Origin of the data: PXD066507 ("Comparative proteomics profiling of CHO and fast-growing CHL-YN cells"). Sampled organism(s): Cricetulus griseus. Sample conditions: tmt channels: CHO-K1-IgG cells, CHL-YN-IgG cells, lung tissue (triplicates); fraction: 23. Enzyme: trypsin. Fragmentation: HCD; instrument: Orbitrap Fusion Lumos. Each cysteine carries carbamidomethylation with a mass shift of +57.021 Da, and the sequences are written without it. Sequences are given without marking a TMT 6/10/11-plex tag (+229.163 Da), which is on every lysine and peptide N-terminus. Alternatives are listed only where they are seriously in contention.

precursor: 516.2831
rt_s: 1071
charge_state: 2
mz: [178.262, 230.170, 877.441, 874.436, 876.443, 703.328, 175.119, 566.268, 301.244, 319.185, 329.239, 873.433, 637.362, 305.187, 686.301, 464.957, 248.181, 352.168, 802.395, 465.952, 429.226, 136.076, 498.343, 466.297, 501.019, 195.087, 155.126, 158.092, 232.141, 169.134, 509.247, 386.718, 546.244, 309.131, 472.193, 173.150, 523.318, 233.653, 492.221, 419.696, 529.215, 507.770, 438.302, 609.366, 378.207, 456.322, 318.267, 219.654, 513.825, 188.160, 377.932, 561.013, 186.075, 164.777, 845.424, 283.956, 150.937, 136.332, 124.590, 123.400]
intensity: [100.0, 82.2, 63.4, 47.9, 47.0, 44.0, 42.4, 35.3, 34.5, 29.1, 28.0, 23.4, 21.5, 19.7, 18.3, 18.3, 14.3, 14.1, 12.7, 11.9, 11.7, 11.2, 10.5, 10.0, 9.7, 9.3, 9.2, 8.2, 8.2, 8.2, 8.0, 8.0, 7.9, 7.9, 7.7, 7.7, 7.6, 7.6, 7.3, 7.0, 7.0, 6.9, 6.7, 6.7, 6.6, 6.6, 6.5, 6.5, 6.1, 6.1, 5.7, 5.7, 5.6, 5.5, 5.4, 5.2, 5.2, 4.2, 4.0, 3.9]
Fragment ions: y(1) (175.119); y(2) (232.141); y(4) (509.247); y(5) (566.268); y(6) (703.328); y(6)^2 (352.168); b(1) (329.239); b(2) (466.297); b(3) (523.318); b(4) (637.362); b(4)^2 (319.185); b(6)^2 (429.226); y(1)-NH3 (158.092); y(4)-NH3 (492.221); y(6)-NH3 (686.301); a(1) (301.244); a(2) (438.302); a(4) (609.366); precursor-NH3^2 (507.770); int. HGN (309.131); int. HGNY (472.193); Y immonium (136.076); intact tag (230.170)
Assignment: VHGNYGR
Estimated confidence: almost certain, 99%
Modified residues: only the fixed ones
Calculated monoisotopic mass: 1030.5511 Da
Precursor mass error: +0.5 ppm
Intensity explained: 46%
Backbone bonds with an ion: 6 of 6
Neutral mass: 1030.552 Da
Stretches of unproven order: none